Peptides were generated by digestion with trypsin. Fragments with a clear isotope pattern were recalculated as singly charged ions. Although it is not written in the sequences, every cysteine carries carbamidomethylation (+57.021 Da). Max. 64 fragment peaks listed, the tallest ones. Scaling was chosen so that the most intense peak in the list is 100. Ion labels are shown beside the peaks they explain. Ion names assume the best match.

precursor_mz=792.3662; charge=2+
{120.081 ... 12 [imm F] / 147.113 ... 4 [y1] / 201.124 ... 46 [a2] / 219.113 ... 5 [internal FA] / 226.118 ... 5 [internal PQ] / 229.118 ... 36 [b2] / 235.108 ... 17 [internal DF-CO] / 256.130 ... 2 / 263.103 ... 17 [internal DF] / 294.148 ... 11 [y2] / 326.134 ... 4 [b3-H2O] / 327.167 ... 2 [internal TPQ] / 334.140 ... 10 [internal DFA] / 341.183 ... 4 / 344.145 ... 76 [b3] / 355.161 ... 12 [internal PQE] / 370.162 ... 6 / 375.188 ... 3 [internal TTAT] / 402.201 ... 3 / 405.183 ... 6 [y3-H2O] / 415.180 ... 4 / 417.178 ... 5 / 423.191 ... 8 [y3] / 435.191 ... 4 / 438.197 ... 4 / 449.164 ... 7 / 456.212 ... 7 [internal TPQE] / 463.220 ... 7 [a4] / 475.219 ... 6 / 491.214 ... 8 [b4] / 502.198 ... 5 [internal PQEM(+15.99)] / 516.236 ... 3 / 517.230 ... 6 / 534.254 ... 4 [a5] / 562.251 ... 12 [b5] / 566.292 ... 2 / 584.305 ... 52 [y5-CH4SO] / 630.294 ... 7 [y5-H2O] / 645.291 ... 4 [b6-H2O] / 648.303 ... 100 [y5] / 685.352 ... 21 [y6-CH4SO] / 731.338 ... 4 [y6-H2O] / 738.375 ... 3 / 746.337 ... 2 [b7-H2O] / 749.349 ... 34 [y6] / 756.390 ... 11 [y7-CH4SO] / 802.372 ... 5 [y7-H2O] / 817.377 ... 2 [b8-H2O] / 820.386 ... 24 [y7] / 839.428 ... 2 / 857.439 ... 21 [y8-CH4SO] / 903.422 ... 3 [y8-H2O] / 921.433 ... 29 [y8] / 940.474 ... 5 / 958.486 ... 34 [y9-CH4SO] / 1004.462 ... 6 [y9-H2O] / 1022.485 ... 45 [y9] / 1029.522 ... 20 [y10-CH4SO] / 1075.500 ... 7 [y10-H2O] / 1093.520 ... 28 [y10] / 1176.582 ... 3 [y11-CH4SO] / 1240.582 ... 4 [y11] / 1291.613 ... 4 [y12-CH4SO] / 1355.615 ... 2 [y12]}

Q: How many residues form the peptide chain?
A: Length: 14 residues.

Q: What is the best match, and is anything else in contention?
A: DLDFATTATPQEM(+15.99)K [99%]

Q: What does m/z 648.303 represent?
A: The signal at m/z 648.303 corresponds to y5, namely the last 5 residues (PQEMK), charge 1+.

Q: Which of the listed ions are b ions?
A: b2, b3, b4 and b5.

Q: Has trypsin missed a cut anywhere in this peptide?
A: No, none.